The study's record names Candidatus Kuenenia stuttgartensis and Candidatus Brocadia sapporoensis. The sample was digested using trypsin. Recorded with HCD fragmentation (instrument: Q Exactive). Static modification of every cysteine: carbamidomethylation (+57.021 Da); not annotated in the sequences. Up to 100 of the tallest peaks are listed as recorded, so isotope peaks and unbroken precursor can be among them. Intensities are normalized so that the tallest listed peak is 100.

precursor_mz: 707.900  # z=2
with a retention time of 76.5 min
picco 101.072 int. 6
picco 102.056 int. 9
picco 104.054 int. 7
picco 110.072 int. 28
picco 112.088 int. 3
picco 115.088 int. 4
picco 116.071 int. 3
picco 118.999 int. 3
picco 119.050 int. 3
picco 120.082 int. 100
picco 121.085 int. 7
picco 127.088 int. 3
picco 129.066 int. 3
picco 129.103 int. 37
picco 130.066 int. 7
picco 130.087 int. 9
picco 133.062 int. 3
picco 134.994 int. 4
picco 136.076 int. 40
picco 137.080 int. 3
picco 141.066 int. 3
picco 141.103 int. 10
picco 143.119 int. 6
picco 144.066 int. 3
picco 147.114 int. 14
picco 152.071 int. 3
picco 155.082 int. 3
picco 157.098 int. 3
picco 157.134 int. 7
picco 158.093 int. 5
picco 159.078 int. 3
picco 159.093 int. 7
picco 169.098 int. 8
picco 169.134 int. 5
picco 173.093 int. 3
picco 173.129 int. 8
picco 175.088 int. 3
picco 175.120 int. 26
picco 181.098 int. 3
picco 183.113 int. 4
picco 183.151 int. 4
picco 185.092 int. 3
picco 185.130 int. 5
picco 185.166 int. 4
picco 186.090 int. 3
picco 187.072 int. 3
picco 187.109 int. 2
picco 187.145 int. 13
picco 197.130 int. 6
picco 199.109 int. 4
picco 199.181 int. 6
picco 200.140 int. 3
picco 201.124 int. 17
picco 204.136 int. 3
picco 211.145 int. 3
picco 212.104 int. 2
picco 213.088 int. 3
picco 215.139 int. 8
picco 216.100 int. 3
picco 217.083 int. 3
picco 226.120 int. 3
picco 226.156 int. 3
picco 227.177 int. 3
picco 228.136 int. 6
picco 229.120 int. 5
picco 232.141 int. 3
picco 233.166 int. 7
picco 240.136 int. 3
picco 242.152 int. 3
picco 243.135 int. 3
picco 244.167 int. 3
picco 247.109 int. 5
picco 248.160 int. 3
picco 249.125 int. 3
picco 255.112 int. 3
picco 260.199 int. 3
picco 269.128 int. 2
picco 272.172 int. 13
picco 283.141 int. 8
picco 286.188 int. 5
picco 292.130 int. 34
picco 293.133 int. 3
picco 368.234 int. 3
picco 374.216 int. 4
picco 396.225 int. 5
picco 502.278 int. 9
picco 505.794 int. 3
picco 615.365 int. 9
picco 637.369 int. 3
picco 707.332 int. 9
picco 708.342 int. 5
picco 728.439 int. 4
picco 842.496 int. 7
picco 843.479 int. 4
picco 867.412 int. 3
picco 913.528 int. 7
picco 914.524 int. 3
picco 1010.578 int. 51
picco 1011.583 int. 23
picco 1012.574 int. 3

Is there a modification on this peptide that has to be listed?
No reportable modification.

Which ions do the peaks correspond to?
| m/z | ion |
|---|---|
| 101.072 | immonium Q |
| 112.088 | immonium R-NH3 |
| 120.082 | immonium F |
| 121.085 | immonium F iso1 |
| 158.093 | y1-NH3 |
| 175.120 | y1 |
| 283.141 | int. PAN |
| 292.130 | b3 |
| 293.133 | b3 iso1 |
| 374.216 | y3 |
| 396.225 | int. LPAN |
| 502.278 | y4 |
| 505.794 | y9^2 |
| 615.365 | y5 |
| 637.369 | int. PANLIQ |
| 728.439 | y6 |
| 842.496 | y7 |
| 913.528 | b9 |
| 914.524 | b9 iso1 |
| 1010.578 | y9 |
| 1011.583 | y9 iso1 |

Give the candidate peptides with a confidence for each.
* SGFLPANLIQAQR	0.99

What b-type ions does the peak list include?
b3 and b9.

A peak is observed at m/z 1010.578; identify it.
The ion y9 gives the peak at m/z 1010.578; it corresponds to the last 9 residues (PANLIQAQR), charge 1+.

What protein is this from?
6-phosphogluconate dehydrogenase, decarboxylating (gnd, Q1PUZ1, Kuenenia stuttgartiensis), residues 436 to 448.

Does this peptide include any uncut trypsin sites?
It has none.